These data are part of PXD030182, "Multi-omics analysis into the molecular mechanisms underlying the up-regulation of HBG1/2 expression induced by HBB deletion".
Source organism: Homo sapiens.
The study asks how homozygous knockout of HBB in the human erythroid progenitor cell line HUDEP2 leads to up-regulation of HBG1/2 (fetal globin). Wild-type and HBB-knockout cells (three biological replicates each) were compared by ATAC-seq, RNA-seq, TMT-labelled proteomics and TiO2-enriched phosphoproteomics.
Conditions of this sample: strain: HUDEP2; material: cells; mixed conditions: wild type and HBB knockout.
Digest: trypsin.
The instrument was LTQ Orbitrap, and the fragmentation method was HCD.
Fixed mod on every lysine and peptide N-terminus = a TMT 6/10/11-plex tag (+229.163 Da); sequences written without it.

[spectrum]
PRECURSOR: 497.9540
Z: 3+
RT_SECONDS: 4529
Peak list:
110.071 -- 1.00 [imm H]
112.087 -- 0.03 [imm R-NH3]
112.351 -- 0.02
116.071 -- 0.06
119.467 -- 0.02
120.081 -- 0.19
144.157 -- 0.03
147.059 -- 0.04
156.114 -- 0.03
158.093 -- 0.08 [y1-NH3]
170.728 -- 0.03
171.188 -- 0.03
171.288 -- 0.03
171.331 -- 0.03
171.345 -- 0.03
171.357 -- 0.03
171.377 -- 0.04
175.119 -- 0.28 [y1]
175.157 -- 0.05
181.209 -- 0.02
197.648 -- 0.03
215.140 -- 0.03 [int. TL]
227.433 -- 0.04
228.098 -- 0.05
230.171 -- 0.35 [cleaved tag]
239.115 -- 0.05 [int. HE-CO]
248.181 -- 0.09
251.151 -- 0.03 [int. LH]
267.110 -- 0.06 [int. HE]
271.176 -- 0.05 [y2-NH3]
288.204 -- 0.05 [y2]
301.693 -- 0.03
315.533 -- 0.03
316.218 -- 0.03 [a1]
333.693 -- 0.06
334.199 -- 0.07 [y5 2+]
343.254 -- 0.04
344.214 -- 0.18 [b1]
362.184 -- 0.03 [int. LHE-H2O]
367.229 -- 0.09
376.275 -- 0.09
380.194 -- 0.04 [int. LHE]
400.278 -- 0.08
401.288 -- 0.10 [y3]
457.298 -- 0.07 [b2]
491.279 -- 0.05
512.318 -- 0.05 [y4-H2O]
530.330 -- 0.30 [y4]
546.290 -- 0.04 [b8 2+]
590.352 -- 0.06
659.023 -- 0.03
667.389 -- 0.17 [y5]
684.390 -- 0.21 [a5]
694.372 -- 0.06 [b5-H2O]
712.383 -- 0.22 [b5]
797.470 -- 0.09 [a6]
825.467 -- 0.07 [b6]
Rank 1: NLN(-nh3)GTLHELLR
Estimated confidence: 0.70
Measured neutral mass: 1490.840 Da